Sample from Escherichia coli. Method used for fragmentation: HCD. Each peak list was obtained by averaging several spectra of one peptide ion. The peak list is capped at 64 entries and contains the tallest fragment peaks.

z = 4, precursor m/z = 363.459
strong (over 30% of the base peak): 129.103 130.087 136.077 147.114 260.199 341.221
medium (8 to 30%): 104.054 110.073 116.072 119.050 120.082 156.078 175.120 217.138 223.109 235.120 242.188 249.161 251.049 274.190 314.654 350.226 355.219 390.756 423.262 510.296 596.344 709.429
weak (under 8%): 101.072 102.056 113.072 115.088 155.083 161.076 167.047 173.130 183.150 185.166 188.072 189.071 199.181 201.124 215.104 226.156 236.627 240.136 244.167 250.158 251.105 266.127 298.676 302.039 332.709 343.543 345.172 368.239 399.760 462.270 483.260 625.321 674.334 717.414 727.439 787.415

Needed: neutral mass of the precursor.
1449.807 Da. Working: subtract the proton mass 1.00728 from the m/z, then multiply by 4.

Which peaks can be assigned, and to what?
y1+ +K (147.11) | y2+ +I (260.20) | y3+ +Y (423.26) | y4+ +S (510.30) | y5+ +D (625.32) | b6+ (727.44) | y1-H2O+ (129.10) | y1-NH3+ (130.09) | y2-H2O+ (242.19) | b2-H2O+ (240.14) | b4-H2O+ (483.26) | b5-H2O+ (596.34) | b5-H2O++ (298.68) | b6-H2O+ (709.43) | b6-H2O++ (355.22) | b8-H2O++ (462.27) | a1+ (102.06) | int VD (215.10) | int SY-CO (223.11) | int SY (251.11) | Imm-Y (136.08)

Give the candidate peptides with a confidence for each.
1) EKKDLIVDSYIK: 99%

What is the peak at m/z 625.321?
mz=625.321; ion=y5+; description=the last 5 residues (DSYIK), charge 1+

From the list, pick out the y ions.
y1, y2, y3, y4 and y5.

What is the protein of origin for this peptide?
Modulator of FtsH protease HflC (hflC, P0ABC3), residues 83 to 94.